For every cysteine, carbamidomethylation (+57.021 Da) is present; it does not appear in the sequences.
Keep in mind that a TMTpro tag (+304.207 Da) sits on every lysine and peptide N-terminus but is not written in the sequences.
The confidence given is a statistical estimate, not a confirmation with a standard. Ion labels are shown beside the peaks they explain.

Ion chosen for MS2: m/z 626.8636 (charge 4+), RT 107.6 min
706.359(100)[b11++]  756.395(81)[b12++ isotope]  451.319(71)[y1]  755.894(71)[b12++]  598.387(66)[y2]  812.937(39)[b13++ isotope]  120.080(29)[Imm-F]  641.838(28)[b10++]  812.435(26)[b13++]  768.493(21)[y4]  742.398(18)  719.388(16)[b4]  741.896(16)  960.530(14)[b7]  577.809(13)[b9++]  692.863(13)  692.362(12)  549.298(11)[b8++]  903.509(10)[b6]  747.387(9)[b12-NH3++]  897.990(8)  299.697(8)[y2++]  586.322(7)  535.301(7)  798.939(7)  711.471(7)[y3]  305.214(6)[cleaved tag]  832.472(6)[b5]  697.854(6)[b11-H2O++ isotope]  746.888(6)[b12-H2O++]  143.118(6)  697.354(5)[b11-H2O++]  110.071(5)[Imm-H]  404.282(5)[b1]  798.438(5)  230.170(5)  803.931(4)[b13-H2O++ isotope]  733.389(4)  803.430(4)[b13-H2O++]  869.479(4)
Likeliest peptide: VEADLAGHGQEVLIGLFK
Match confidence: secure
Modified residues: only the fixed ones | Intensity explained: 86% | Cleavages seen: 15 of 17 | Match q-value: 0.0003 | Protein: Myoglobin (Mb, P04247) | Protein's organism: Mus musculus

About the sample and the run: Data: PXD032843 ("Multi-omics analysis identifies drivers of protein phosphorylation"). The sample analysed here came from Mus musculus. Conditions of this sample: strain: Collaborative Cross strains (mixed in multiplex); material: heart; treatment: fasted 6 hours; extract: Fe-NTA phosphopeptide enrichment; multiplexed samples: male and female mice of 58 Collaborative Cross strains plus pooled reference. The proteins were cleaved with trypsin. Peptides were fragmented with HCD.